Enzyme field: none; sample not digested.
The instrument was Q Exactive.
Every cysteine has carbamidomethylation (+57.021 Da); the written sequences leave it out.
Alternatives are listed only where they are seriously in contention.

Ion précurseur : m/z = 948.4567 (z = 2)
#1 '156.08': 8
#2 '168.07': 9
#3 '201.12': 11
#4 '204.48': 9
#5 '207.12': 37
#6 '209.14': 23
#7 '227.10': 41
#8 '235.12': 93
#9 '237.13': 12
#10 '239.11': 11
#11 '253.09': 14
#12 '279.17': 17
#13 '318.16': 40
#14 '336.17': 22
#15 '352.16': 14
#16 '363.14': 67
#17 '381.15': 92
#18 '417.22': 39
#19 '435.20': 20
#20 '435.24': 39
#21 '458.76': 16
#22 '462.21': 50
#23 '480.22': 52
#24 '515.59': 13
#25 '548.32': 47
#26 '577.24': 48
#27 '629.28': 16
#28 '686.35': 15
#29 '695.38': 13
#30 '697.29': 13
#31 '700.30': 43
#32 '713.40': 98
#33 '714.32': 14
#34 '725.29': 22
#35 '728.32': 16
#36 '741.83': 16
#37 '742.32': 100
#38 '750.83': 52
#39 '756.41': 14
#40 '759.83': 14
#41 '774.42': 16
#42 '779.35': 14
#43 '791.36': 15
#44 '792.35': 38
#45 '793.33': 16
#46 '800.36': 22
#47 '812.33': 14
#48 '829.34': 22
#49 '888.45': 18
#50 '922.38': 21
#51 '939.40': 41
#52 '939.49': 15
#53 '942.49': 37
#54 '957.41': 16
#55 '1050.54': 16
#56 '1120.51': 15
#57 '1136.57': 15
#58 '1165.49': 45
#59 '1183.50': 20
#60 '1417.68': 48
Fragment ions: 742.32 -> b6, 713.40 -> y6, 235.12 -> int PH, 381.15 -> b3, 363.14 -> b3-H2O, 480.22 -> b4, 750.83 -> b13-H2O²⁺, 462.21 -> b4-H2O, 577.24 -> b5-H2O, 548.32 -> int PHTVL, 1165.49 -> b10-H2O, 700.30 -> b12-H2O²⁺, 939.40 -> b8-H2O, 227.10 -> int PE, 318.16 -> int PHT-H2O, 435.24 -> int PHTV, 207.12 -> int PH-CO, 209.14 -> int HV-CO, 336.17 -> int PHT, 800.36 -> b14-H2O²⁺, 829.34 -> b7, 725.29 -> b6-NH3, 1183.50 -> b10, 279.17 -> y2, 1050.54 -> y9-NH3, 957.41 -> b8, 939.49 -> y8, 1136.57 -> y10-H2O, 714.32 -> a6, 759.83 -> b13²⁺, 812.33 -> b7-NH3, 253.09 -> int DH, 352.16 -> int DHV, 695.38 -> y6-H2O, 237.13 -> int HV, 239.11 -> int HT, 201.12 -> int TV
Best hit: QDHVDFSQPEPHTVLF
Estimated confidence: high
Molecular formula: C86H122N22O27; Calculated mass: 1894.8850 Da; Explained intensity: 75%; Bonds covered: 8 of 15; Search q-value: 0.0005; Order not shown by the fragments: Q1-H3, D5-F6, P9-E10, P11-T13, L15-F16